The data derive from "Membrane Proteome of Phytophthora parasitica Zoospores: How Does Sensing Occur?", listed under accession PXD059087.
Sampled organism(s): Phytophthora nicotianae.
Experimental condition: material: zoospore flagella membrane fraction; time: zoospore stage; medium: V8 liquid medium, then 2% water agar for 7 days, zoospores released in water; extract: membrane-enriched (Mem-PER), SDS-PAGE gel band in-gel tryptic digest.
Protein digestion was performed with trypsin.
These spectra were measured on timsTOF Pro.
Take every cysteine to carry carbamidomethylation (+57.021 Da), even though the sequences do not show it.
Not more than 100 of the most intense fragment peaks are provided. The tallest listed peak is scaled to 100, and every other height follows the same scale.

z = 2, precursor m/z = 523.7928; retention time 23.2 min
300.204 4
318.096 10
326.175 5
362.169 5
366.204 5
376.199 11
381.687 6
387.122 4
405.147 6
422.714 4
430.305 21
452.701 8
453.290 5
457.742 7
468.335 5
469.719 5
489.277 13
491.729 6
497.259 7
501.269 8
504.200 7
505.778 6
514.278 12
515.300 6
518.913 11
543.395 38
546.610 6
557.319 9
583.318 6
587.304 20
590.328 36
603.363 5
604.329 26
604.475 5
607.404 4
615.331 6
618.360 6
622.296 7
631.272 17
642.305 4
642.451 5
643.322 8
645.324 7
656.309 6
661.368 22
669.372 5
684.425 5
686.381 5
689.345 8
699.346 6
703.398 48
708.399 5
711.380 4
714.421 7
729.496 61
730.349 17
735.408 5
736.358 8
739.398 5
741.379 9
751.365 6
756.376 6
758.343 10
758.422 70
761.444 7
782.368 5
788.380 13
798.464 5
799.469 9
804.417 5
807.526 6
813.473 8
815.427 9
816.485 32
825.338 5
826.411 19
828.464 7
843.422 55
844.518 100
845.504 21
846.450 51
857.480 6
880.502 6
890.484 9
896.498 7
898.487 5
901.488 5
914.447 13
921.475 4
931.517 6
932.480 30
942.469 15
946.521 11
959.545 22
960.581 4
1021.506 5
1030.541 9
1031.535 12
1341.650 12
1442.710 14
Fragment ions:
y8+ 844.518
y7+ 729.496
y5+ 543.395
y9+ 959.545
y4+ 430.305
b3+ 318.096
b5+ 504.200
y6+ 642.451
b4-H2O+ 387.122
Proposed peptides:
1. SDDSVIVAIK, 99%
Modified residues: none; Theoretical neutral mass: 1045.5655 Da; Precursor error: +5.3 ppm; Explained intensity: 21%; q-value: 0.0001; Observed mass: 1045.571 Da